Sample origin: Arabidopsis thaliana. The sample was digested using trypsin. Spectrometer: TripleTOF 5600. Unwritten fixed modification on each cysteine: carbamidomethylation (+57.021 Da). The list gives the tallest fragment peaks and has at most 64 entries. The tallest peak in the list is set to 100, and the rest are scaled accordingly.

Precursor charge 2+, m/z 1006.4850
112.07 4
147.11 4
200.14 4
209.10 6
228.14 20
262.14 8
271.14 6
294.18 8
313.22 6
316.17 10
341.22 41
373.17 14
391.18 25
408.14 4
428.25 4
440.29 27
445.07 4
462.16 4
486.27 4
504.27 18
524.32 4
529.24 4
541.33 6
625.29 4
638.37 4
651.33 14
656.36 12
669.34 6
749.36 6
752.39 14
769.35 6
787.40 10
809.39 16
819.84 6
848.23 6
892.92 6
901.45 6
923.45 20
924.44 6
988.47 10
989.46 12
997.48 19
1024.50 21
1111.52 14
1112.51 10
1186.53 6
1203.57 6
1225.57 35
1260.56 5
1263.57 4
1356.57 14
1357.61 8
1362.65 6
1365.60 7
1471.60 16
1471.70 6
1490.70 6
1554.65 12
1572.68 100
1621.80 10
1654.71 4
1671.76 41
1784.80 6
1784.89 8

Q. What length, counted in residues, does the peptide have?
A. It contains 18 residues.

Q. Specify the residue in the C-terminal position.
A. Lysine, written K.

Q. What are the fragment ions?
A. 147.11 -> y1 | 262.14 -> y2 | 391.18 -> y3 | 504.27 -> y4 | 651.33 -> y5 | 752.39 -> y6 | 923.45 -> y8 | 1024.50 -> y9 | 1111.52 -> y10 | 1225.57 -> y11 | 1572.68 -> y14 | 1671.76 -> y15 | 892.92 -> y16++ | 228.14 -> b2 | 341.22 -> b3 | 440.29 -> b4 | 541.33 -> b5 | 656.36 -> b6 | 787.40 -> b7 | 901.45 -> b8 | 988.47 -> b9 | 1203.57 -> b11 | 1260.56 -> b12 | 1621.80 -> b15 | 373.17 -> y3-H2O | 1554.65 -> y14-H2O | 1654.71 -> y15-NH3 | 1186.53 -> b11-NH3 | 1490.70 -> b14-H2O | 313.22 -> a3 | 997.48 -> precursor-H2O++

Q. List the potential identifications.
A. NLLVTDMNSTNGTFIEDK - 0.99

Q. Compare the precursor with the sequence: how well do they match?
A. Calculated m/z: 1006.4857; error: -0.7 ppm.

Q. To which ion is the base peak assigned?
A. For m/z 1572.68, the assignment is y14: the last 14 residues (TDMNSTNGTFIEDK), charge 1+.